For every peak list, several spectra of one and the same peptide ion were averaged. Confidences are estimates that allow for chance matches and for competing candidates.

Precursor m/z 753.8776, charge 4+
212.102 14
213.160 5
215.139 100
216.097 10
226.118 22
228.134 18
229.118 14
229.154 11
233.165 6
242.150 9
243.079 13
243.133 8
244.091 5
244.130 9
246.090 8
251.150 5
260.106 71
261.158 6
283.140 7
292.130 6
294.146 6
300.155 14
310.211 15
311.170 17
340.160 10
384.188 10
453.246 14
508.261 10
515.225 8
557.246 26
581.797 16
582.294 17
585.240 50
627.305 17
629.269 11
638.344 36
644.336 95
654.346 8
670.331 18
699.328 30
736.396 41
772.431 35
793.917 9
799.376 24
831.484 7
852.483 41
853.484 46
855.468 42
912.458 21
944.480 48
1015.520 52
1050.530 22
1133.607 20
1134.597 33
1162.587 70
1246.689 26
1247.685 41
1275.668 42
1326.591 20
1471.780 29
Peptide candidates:
1) TLADNFHIPATNMN(+0.98)PVIFAGDKPGQNTK	moderate, 70%
2) TLADNFHIPATN(+0.98)MNPVIFAGDKPGQNTK	very low, 20%
Too few site-determining ions to place the modification firmly.
Organism: Escherichia coli
Annotated peaks, taking the likeliest candidate: 215.139: b2, 644.336: y6, 1162.587: y11, 1015.520: y10, 944.480: y9, 1275.668: y12, 736.396: y14 2+, 638.344: y12 2+, 772.431: y7, 1471.780: y14, 799.376: b7, 912.458: b8, 627.305: y6-NH3, 582.294: b11-H2O 2+, 581.797: y11 2+, 310.211: internal PVI, 300.155: internal LAD, 384.188: internal PATN, 216.097: internal TN, 508.261: y10 2+, 244.130: internal DK, 793.917: y15 2+, 515.225: internal PATNM, 246.090: internal NM, 283.140: internal PGQ, 261.158: internal IF, 233.165: internal IF-CO, 213.160: internal VI, 244.091: internal AGD, 251.150: internal HI

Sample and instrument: The sample analysed here came from Escherichia coli. Fragmented by HCD.